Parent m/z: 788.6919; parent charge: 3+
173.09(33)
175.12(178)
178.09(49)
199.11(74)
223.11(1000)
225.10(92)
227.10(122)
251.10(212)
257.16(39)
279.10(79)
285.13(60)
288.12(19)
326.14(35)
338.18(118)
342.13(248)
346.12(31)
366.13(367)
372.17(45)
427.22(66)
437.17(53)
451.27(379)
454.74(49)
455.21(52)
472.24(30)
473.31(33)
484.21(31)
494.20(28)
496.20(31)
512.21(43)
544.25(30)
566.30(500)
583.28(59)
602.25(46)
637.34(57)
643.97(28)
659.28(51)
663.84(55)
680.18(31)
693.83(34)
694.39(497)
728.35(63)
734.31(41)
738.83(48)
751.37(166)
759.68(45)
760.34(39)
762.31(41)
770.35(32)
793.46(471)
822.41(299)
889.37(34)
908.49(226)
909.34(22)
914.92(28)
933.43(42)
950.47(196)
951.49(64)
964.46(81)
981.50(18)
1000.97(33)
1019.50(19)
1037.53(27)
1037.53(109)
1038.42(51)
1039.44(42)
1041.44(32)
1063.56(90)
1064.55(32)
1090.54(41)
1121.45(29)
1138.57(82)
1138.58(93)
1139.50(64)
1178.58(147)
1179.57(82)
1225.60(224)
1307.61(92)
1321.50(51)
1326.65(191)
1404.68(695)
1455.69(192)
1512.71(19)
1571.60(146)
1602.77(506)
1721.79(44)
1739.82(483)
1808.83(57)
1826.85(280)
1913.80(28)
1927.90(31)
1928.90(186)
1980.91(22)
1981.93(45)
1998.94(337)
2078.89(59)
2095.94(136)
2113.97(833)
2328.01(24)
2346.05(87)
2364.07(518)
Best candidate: SYDATSHFETSTEDVKDIYR
Confidence in the match: almost certain
Modifications: none
Formula: C102H150N26O39
Error: -0.6 ppm
Bond coverage: 18 of 19
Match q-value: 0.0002
Protein match: Rab GDP dissociation inhibitor (SMACR_01701, A0A8S9A132)
Organism: Sordaria macrospora
Precursor neutral mass: 2363.054 Da
Order not shown by the fragments: S1-Y2
What each peak is: internal-AT at 173.09, y1+ at 175.12, a2+ at 223.11, internal-SH at 225.10, b2+ at 251.10, internal-YD at 279.10, internal-HF at 285.13, internal-DAT at 288.12, internal-TSH at 326.14, y2+ at 338.18, internal-TED at 346.12, b3+ at 366.13, internal-SHF at 372.17, b4+ at 437.17, y3+ at 451.27, y7++ at 454.74, internal-EDVK at 472.24, y4+ at 566.30, y11++ at 663.84, y5+ at 694.39, y12++ at 728.35, a7+ at 734.31, b7+ at 762.31, y6+ at 793.46, y7+ at 908.49, y16++ at 964.46, y8+ at 1037.53, b9+ at 1038.42, b10-H2O+ at 1121.45, y9+ at 1138.57, y10+ at 1225.60, y11+ at 1326.65, y12+ at 1455.69, b14+ at 1571.60, y13+ at 1602.77, y14-H2O+ at 1721.79, y14+ at 1739.82, y15-H2O+ at 1808.83, y15+ at 1826.85, b17+ at 1913.80, y16+ at 1927.90, y17-H2O+ at 1980.91, y17-NH3+ at 1981.93, y17+ at 1998.94, y18-H2O+ at 2095.94, y18+ at 2113.97, prec+ at 2364.07

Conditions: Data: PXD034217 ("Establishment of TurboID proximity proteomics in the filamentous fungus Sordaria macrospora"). Source organism: Sordaria macrospora. Conditions of this sample: material: mycelium; medium: Sordaria Westergaard's medium with 50 nM biotin and 40 mg/L arginine; time: 4 days growth; treatment: biotin boost 10 µM, 30 min; extract: biotin affinity purification (Strep-Tactin). Proteolysis: trypsin. Recorded on Q Exactive HF. Fragments with a clear isotope pattern were recalculated as singly charged ions.